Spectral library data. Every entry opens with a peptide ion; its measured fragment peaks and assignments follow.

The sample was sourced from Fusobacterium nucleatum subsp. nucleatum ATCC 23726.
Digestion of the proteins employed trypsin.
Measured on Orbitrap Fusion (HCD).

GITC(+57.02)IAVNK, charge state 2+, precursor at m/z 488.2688
143.118:1000 a2
261.156:518 y2
171.113:323 b2
129.102:295 y1-H2O
431.262:250 y4
262.086:212 internal TC(+57.02)
242.150:186
544.346:172 y5
147.113:169 y1
226.119:165
446.207:152 internal TC(+57.02)IA
360.224:146 y3
244.129:145 y2-NH3
185.129:141 internal IA
375.170:135 internal ITC(+57.02)
345.159:128 internal C(+57.02)IA
119.082:125
157.134:119 internal IA-CO
246.127:94 internal C(+57.02)I-CO
805.423:87 y7
130.086:86 y1-NH3
199.181:80
120.081:80
719.430:77
704.376:75 y6
505.298:71
274.122:68 internal C(+57.02)I
215.139:65 internal IT
284.161:64
209.092:62
243.146:57 y2-H2O
327.239:56
248.161:55
175.119:53
258.145:51
254.150:47 b3-H2O
201.124:47
227.176:45
272.161:43 b3
214.119:43 internal VN
227.049:41
173.455:39
197.129:37 internal IT-H2O
228.135:36
173.129:36
618.382:35
341.182:35
133.043:35 imm. C(cam)
240.135:35
234.091:34 internal TC(+57.02)-CO
136.076:34
159.077:33
428.196:32
374.240:31
159.113:29
187.144:29 internal IT-CO
260.197:29
131.082:29
271.177:28
233.165:28
186.087:27
185.165:27
186.124:27 internal VN-CO
289.162:26
261.973:26
284.197:26 internal IAV
343.198:25 y3-NH3
323.172:25
444.228:24 internal C(+57.02)IAV
427.218:24
104.053:24
404.251:23
183.113:23
217.137:23
259.141:23
355.198:23
285.157:22 internal AVN
341.219:22
244.166:21 a3
145.097:20
545.276:20 b5
229.118:20
357.159:19 internal ITC(+57.02)-H2O
227.139:19
454.267:19
527.264:19 b5-H2O
169.134:18
676.361:18
198.124:18
172.072:17
352.692:17 y6 2+
347.230:17
230.150:17
386.186:17
141.066:17
102.055:17
243.134:16
226.155:16
158.093:16
286.139:16
Certainty: almost certain

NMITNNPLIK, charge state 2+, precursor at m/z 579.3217
170.093:1000
218.096:849 a2
173.129:694
799.468:624 y7
470.334:532 y4
201.124:488
699.332:443
246.091:419 b2
846.401:389
912.552:368 y8
536.269:286
435.220:261
147.113:208 y1
359.175:200 b3
540.279:191
211.144:168
698.421:167 y6
959.484:166
153.066:166
523.252:160
120.081:158
233.165:156
260.197:152 y2
136.076:148
348.188:148
129.102:146 y1-H2O
653.363:140
314.208:129
636.337:116
217.137:112
584.378:107 y5
216.098:105
330.142:105 internal TNN
130.086:102 y1-NH3
291.167:99
427.194:98 internal TNNP
324.229:94 internal PLI
1053.576:93
325.188:93 internal NPL
229.064:86 b2-NH3
183.149:86
201.069:85
410.168:85
204.135:80
443.225:78 internal ITNN
300.138:74
159.059:71
125.071:70
261.160:67
512.284:66
229.094:59
342.148:57 b3-NH3
215.139:56
283.144:54
173.449:54
439.231:52 internal NNPL
422.204:51
278.114:50
681.318:50
828.391:48
324.138:48
173.074:46
354.141:44
608.341:42
326.147:41 internal NNP
782.442:40 y7-NH3
438.271:39 internal NPLI
269.187:39
212.103:38
518.259:38
254.133:38
584.251:38
199.181:36
311.139:36
133.086:36
495.257:36
506.226:36
411.236:33
173.458:32
325.122:32
500.238:32
175.119:31
398.204:31
567.353:30 y5-NH3
186.124:30
941.475:30
417.211:29
619.310:28
185.165:27
242.187:26 y2-H2O
766.447:26
187.144:25
681.397:25 y6-NH3
308.162:25
436.203:24
184.043:24
341.164:24 b3-H2O
601.402:24
448.257:23
500.733:23
Certainty: almost certain

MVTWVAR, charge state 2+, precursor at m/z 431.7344
120.081:1000
129.102:505
217.137:470
203.122:469 a2
104.053:417 imm. M
172.116:398
175.119:318 y1
147.113:295
632.352:285 y5
158.100:268
176.107:204
288.135:203
130.086:201
802.442:191
244.166:188
136.076:158
673.400:151
185.165:151
221.129:142
531.305:130 y4
345.225:112 y3
243.134:111
260.140:103
203.103:103
334.196:102
231.114:101 b2
544.358:100
257.148:98
159.092:97 imm. W
260.197:95
246.182:91
233.165:89
229.118:86
215.139:83
158.093:81 y1-NH3
191.118:80
327.204:79
775.395:76
288.204:73
228.135:72
171.113:69
173.454:68
231.098:68
674.347:67
416.296:66
446.277:66
125.071:63
246.156:63 y2
409.245:63
256.145:62
235.144:62
342.203:62
328.199:61 y3-NH3
143.118:60
270.145:59
731.421:59 y6
285.143:56
416.262:56
185.092:55
249.124:53
229.130:52 y2-NH3
101.071:52
545.306:51
406.198:50
102.055:50
474.272:50
586.394:49
173.128:48
201.124:47
187.144:47
518.298:46
299.208:46
197.129:45
219.113:44
303.214:44
284.140:42
129.066:41
372.229:40
258.160:40
651.373:39
226.155:39
286.188:39
259.145:39
115.087:37
387.203:37 internal VTW
588.326:36
399.236:36
112.087:36 imm. R-NH3
110.071:36
371.229:35
375.203:35
169.134:35
369.141:34
574.374:34
733.460:32
231.150:32
333.193:31
132.081:30
253.166:30
213.087:29
Certainty: almost certain

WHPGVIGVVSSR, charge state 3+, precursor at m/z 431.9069
324.146:1000 b2
448.253:829 y4
349.184:699 y3
385.208:688
129.103:660
420.745:607
604.343:558 y6
120.081:473
136.076:401
147.113:376
175.119:356 y1
307.120:312
371.210:242
577.290:221 b5
130.087:202
434.742:197
340.188:193
183.113:179
216.124:167
254.151:162 internal PGV
158.093:158 y1-NH3
244.166:155
332.158:154 y3-NH3
235.145:154
245.125:154 y2-NH3
235.108:150
211.145:149
183.150:146
487.325:143
550.803:139
224.119:137
388.257:136
201.124:134
155.082:132
218.150:130
270.182:123 internal GVI
226.156:120
547.321:118 y5
246.182:114
680.327:113
747.396:113 b7
262.152:113 y2
332.125:112
483.269:106
595.310:105
157.098:104
478.221:102 b4
143.118:100
549.295:100 a5
233.129:99
296.152:97 a2
159.092:96 imm. W
424.257:95 internal PGVIG
694.462:94
396.262:91
195.088:88
599.378:87
233.165:86
564.800:82
171.113:79
166.061:77
263.103:72
261.124:71
328.186:70
260.198:69
159.113:69
167.082:68
430.242:68 y4-H2O
769.408:63
333.214:62
331.173:62 y3-H2O
224.104:61
243.135:61
235.120:61
314.189:57
282.182:56
215.140:55
311.172:53
339.240:53
314.147:51
187.108:50
435.152:50
480.283:50
186.124:50
171.150:49
752.381:49
283.178:48
175.072:46
350.136:46
149.177:45
115.087:45
586.332:45 y6-H2O
808.421:45
793.531:44
116.071:44
185.165:42
149.168:42
407.157:42
634.314:41
288.083:41
Certainty: almost certain